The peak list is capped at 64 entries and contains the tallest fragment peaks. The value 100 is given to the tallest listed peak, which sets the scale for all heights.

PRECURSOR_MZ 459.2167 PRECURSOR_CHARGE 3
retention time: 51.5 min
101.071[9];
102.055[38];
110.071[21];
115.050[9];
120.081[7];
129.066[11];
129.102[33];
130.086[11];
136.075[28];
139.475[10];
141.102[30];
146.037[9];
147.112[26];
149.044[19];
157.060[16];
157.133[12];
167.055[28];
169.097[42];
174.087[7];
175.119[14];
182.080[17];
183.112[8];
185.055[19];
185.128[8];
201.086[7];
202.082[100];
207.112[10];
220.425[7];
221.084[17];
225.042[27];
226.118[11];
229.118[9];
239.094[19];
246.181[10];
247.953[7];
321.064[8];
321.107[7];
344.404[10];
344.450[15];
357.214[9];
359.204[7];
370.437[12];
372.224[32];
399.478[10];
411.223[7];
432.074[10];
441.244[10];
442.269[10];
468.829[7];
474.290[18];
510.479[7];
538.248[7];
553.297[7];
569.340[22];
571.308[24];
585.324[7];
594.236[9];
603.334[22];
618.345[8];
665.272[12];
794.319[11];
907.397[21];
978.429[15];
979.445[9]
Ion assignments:
- 147.112: y(1)
- 372.224: y(3)
- 594.236: y(4)
- 665.272: y(5)
- 794.319: y(6)
- 907.397: y(7)
- 978.429: y(8)
- 538.248: y(9)²⁺
- 202.082: b(2)
- 129.102: y(1)-H2O
- 130.086: y(1)-NH3
- 185.055: b(2)-NH3
- 174.087: a(2)
- 411.223: int(PALE)
- 101.071: immonium Q
- 102.055: immonium E
Plausible peptides:
- SNVPALEAC(cys)PQK, high, 90%
Monoisotopic mass: 1374.6272 Da; Backbone bonds with an ion: 9 of 11; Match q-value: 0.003; Measured neutral mass: 1374.628 Da; Order taken from the database: S1-N2, P10-Q11

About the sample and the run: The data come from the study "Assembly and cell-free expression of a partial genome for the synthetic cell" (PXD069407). A multicistronic plasmid carrying several genes relevant to a synthetic cell, forming a partial minimal genome, was expressed in the recombinant PURE cell-free system. Experimental condition: material: cell-free expression reaction (PURE system); time: 16 h at 37 °C; extract: tryptic digest. Proteins were proteolysed with trypsin. Source instrument: Q Exactive.